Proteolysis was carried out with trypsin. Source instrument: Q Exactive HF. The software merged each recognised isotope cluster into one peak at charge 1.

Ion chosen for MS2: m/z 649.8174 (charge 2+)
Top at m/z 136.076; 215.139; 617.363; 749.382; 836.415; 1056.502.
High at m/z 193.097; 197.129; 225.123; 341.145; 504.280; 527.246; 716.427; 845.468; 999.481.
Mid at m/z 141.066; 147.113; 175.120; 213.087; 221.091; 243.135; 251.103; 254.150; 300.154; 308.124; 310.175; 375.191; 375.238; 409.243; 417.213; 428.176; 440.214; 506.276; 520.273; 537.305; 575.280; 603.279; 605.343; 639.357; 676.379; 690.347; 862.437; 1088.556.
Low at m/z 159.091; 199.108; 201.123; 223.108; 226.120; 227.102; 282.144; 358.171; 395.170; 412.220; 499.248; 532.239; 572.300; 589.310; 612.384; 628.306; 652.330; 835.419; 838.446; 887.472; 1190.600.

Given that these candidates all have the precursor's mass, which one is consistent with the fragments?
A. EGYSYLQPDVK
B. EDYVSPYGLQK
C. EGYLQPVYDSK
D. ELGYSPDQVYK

The answer is D, ELGYSPDQVYK. Number of matched b and y ions: 1 for A, 1 for B, 2 for C and 12 for D.

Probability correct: 99%
Annotated peaks:
ion	m/z
y6+	749.382
y7+	836.415
immonium Y	136.076
a2+	215.139
y9+	1056.502
b2-H2O+	225.123
PDQ internal	341.145
GY-CO internal	193.097
y8+	999.481
y2+	310.175
PDQV internal	440.214
y4+	537.305
b3+	300.154
y1+	147.113
GYS internal	308.124
SPDQ internal	428.176
b2+	243.135
GY internal	221.091
y3+	409.243
y4-NH3+	520.273
PD internal	213.087
YS internal	251.103
y6++	375.191
PDQVY internal	603.279
y5+	652.330
b5-H2O+	532.239
YS-CO internal	223.108
b3-H2O+	282.144